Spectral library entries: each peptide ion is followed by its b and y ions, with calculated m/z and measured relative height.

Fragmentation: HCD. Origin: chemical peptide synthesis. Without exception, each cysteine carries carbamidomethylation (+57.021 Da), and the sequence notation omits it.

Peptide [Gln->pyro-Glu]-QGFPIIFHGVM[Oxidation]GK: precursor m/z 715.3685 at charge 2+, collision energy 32
147.11 7 y1
204.13 28 y2
316.13 5 b3
322.66 8 y6++
351.17 28 y3
396.20 7 y7++
413.18 78 b4
450.24 9 y4
452.74 20 y8++
507.26 60 y5
509.28 6 y9++
526.27 74 b5
557.81 100 y10++
631.34 7 y11++
639.35 23 b6
644.32 66 y6
786.42 3 b7
791.39 90 y7
904.47 74 y8
923.48 7 b8
980.50 6 b9
1017.55 16 y9
1079.57 7 b10
1114.61 9 y10
1226.60 6 b11
1283.62 2 b12

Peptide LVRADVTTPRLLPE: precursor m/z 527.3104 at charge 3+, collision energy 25
245.11 68 y2
362.72 4 y6++
378.22 2 b7++
555.32 4 b5
611.87 8 b11++
668.41 100 b12++
724.44 13 y6
755.44 2 b7
825.48 3 y7
856.49 1 b8

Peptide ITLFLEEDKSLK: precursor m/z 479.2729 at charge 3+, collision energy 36
147.11 32 y1
215.14 100 b2
260.20 11 y2
347.23 28 y3
424.72 2 y7++
475.32 33 y4
481.26 15 y8++
545.29 2 b9++
554.80 15 y9++
590.35 24 y5
611.34 4 y10++
719.39 38 y6
848.44 82 y7
961.52 63 y8
1108.59 35 y9

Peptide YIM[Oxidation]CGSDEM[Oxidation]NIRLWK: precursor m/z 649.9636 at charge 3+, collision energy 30
147.11 61 y1
277.15 76 b2
333.19 24 y2
424.19 33 b3
446.28 15 y3
488.77 3 y7++
553.29 15 y8++
602.38 33 y4
610.81 12 y9++
654.32 18 y10++
682.84 48 y11++
715.46 6 y5
762.85 73 y12++
829.50 12 y6
836.37 100 y13++
976.54 6 y7

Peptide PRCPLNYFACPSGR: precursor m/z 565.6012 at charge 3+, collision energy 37
175.12 14 y1
207.60 1 b3++
208.62 6 y4++
232.14 3 y2
254.16 10 b2
256.13 6 b4++
288.63 4 y5++
312.67 7 b5++
319.17 8 y3
369.69 19 b6++
414.19 15 b3
416.23 77 y4
451.22 11 b7++
511.24 3 b4
576.26 48 y5
624.33 20 b5
647.29 100 y6
738.37 64 b6
794.36 46 y7
901.43 27 b7
957.42 12 y8
1048.50 4 b8
1071.47 5 y9
1119.54 5 b9